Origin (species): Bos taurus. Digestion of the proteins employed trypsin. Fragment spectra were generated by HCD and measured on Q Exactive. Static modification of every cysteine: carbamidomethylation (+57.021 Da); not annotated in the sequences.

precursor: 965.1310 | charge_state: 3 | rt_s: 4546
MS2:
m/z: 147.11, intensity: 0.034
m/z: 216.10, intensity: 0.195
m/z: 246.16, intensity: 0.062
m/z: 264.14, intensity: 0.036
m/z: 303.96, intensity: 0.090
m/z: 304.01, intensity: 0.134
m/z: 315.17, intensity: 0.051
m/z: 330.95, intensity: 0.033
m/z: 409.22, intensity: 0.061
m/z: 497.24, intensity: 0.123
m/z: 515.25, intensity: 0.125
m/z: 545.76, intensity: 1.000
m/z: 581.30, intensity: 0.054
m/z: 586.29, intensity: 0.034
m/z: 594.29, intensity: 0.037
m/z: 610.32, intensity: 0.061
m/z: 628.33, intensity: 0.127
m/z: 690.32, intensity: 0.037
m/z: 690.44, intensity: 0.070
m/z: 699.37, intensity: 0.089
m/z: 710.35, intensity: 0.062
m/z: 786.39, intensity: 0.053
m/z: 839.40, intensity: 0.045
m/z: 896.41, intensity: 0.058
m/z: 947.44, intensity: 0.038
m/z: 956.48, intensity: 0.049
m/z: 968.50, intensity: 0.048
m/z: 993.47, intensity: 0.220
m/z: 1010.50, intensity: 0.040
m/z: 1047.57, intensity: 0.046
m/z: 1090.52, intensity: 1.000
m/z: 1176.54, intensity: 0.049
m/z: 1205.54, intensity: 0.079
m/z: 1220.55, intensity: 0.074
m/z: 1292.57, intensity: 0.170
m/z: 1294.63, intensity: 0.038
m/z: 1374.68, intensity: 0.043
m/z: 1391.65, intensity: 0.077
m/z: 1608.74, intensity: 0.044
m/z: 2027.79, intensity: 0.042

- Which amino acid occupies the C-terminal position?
  Arginine, symbol R.

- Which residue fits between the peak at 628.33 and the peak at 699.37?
  The distance between the peaks is 71.04, which fits the residue mass of alanine (A), 71.04.

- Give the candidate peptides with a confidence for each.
  SQVEAIASSLATQSEVSDPPGEETAYAR - 99%

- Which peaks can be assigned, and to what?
  b2 at 216.10, y2 at 246.16, b3 at 315.17, y3 at 409.22, y9++ at 497.24, b5 at 515.25, y10++ at 545.76, y5 at 581.30, b6-H2O at 610.32, b6 at 628.33, b7 at 699.37, y6 at 710.35, y7 at 839.40, y8 at 896.41, b10-H2O at 968.50, y9 at 993.47, y10 at 1090.52, y11 at 1205.54, y12 at 1292.57, y13 at 1391.65

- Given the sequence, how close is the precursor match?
  Since the calculated m/z is 965.1281, the error works out to +3.0 ppm.

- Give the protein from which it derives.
  PWWP domain containing 3B (PWWP3B, E1BJ16), residues 61 to 88.

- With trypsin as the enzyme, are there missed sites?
  No missed cleavages.

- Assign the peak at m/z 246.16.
  For m/z 246.16, the assignment is y2: the last 2 residues (AR), charge 1+.